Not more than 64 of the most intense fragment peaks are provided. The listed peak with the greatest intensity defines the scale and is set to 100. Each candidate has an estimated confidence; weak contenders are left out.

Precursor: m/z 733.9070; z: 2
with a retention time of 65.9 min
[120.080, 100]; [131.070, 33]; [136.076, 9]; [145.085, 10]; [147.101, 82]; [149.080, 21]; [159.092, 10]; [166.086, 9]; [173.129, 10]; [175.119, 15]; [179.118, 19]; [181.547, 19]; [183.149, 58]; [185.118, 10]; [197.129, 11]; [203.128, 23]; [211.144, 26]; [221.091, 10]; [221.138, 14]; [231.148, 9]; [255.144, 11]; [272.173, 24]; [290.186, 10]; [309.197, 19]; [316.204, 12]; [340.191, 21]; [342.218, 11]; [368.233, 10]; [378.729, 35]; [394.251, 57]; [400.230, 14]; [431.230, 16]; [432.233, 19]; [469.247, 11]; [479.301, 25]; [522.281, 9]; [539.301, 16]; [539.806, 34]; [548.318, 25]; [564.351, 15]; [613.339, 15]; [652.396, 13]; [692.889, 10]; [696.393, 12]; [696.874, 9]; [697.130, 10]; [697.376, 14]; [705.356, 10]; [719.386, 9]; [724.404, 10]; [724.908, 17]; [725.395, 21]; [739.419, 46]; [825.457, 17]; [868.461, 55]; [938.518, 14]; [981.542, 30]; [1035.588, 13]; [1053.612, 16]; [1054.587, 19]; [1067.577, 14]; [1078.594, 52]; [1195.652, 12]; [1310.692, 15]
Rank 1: (-17.03)-QLFPLESIRQPR, confident, 99%
Modified residues: cyclisation to pyroglutamate on the N-terminus | Elemental formula: C67H107N19O18 | Calculated mass: 1465.8041 Da | Precursor mass error: -3.2 ppm | Bonds covered: 6 of 11 | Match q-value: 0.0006 | Protein match: Opiorphin prepropeptide (OPRPN, Q99935) | Location: 86-97 | Species: Homo sapiens | Order not fixed by the main ion series: Q1-F3, L5-E6, S7-R9
Annotation:
175.119,y1
272.173,y2
400.230,y3
378.729,y6²⁺
548.318,y9²⁺
469.247,b4
1195.652,b10
255.144,y2-NH3
539.301,y4-NH3
652.396,y5-NH3
739.419,y6-NH3
868.461,y7-NH3
981.542,y8-NH3
1078.594,y9-NH3
539.806,y9-NH3²⁺
613.339,y10-NH3²⁺
197.129,a2
724.908,precursor-H2O²⁺
725.395,precursor-NH3²⁺
183.149,PL-CO internal
211.144,PL internal
120.080,imm F

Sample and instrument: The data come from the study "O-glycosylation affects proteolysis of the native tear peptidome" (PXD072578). The biological material was derived from Homo sapiens. Experimental condition: material: tear fluid; extract: endogenous peptides (10 kDa filtrate). Enzyme field: none; sample not digested. For these measurements the instrument was Orbitrap Eclipse and fragmentation was done by HCD.